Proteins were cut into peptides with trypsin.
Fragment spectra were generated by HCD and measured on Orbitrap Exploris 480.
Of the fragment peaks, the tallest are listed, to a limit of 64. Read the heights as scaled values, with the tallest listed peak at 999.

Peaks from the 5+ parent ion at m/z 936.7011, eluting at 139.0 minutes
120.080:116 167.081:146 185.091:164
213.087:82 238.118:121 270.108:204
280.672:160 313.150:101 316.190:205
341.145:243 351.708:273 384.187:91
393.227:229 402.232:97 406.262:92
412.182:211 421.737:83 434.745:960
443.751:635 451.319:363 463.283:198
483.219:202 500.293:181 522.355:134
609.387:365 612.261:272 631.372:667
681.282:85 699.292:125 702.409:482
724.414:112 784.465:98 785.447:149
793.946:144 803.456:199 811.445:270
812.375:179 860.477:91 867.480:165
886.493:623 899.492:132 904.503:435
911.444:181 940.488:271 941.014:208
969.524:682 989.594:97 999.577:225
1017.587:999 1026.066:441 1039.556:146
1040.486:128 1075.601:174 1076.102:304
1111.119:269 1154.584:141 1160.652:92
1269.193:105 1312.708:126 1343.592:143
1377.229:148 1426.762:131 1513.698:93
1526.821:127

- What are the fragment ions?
    120.080 Imm-F
  185.091 internal PD-CO
  213.087 internal PD
  270.108 internal PDG
  341.145 internal PDGA
  406.262 b1
  412.182 internal PDGAA
  451.319 y1
  463.283 b2
  483.219 internal PDGAAA
  522.355 y2
  609.387 y3
  631.372 b4
  702.409 b5
  724.414 y4
  784.465 internal GFFK[+304.2071]
  785.447 b6-H2O
  793.946 y9++
  803.456 b6
  811.445 y5
  867.480 y10++
  886.493 b7-H2O
  904.503 b7
  940.488 y6
  941.014 y11++
  969.524 y12++
  989.594 a8
  999.577 b8-H2O
  1017.587 b8
  1026.066 y13++
  1039.556 y7
  1075.601 y14++
  1076.102 y14++ iso1
  1111.119 y15++
  1154.584 y8
  1160.652 y16++

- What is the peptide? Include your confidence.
  #1 [+304.2071]-TGPAATTLPDGAAAESLVESSEVAVIGFFK[+304.2071]DVESDSAK[+304.2071], high, 99%

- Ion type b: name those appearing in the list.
  b1, b2, b4, b5, b6, b7 and b8.

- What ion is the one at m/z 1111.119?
  That peak, m/z 1111.119, is y15++: the last 15 residues (AVIGFFKDVESDSAK), charge 2+.